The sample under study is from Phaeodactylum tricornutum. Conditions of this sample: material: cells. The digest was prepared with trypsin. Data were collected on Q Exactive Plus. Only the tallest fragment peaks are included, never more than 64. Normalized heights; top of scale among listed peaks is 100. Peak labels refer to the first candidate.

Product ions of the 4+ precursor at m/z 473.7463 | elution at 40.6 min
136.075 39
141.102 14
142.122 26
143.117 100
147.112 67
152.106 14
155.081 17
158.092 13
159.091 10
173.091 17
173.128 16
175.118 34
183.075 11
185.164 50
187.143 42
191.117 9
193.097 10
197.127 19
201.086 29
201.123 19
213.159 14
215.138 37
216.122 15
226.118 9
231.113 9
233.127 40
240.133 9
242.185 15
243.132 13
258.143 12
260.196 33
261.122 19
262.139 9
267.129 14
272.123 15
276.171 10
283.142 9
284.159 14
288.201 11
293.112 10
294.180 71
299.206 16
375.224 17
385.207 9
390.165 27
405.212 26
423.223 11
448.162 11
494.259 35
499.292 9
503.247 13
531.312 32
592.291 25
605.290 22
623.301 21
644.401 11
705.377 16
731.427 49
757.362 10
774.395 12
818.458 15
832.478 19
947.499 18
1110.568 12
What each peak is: y1 +K at 147.11 | y2 +F at 294.18 | y3 +E at 423.22 | y4 +A at 494.26 | y5 +E at 623.30 | b2 +(+57.02)-IK at 299.21 | b6 at 757.36 | y2-H2O at 276.17 | y3-H2O at 405.21 | y5-H2O at 605.29 | b2-H2O²⁺ at 141.10 | b9-NH3 at 1110.57 | a1 at 143.12 | EAA internal at 272.12 | LEAA internal at 385.21
Best hit: (+57.02)-IKAEEEKLEAAEAEFK
Est. probability: 50%
Runners-up: IKAE(+57.02)EEKLEAAEAEFK (10%)
Neutral mass: 1890.956 Da